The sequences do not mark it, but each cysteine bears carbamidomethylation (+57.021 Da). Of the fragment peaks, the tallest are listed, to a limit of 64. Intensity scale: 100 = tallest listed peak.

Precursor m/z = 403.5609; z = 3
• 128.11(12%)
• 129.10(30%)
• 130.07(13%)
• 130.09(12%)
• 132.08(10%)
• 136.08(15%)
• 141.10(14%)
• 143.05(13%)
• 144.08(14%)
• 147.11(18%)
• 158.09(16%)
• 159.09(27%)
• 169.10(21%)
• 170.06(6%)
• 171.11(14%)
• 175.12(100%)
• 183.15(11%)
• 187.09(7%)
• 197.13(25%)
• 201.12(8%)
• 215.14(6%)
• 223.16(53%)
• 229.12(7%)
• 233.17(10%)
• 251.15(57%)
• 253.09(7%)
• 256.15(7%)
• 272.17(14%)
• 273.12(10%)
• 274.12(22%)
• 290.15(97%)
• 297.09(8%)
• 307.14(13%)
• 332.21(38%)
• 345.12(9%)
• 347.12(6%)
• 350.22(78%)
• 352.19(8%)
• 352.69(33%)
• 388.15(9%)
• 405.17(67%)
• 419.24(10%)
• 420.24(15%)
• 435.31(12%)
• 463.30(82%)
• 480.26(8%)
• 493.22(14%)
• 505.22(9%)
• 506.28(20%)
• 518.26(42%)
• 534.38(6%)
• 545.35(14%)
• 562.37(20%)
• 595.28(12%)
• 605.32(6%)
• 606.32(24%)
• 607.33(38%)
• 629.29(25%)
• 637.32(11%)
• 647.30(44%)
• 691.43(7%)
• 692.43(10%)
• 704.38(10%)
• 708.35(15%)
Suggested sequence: HIVLVEIDDR
Est. probability: 0.99
Chemical formula: C53H89N15O17
Calculated monoisotopic mass: 1207.6561 Da
Share of listed intensity explained: 55%
Observed mass: 1207.661 Da
Residues whose order the peaks leave open: H1-I2
Fragment annotation:
m/z 175.12: y1
m/z 290.15: y2
m/z 405.17: y3
m/z 518.26: y4
m/z 647.30: y5
m/z 251.15: b2
m/z 350.22: b3
m/z 463.30: b4
m/z 562.37: b5
m/z 158.09: y1-NH3
m/z 273.12: y2-NH3
m/z 388.15: y3-NH3
m/z 629.29: y5-H2O
m/z 332.21: b3-H2O
m/z 223.16: a2
m/z 435.31: a4
m/z 534.38: a5
m/z 201.12: int(VE-CO)
m/z 229.12: int(VE)

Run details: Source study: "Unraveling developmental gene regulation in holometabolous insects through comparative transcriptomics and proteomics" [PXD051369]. Taxon: Bombyx mori. Sample details: material: whole animal; time: pupa, day 3 post-pupation; stage: pupa. Protease used: trypsin. Which instrument and fragmentation? Orbitrap Exploris 480 and HCD.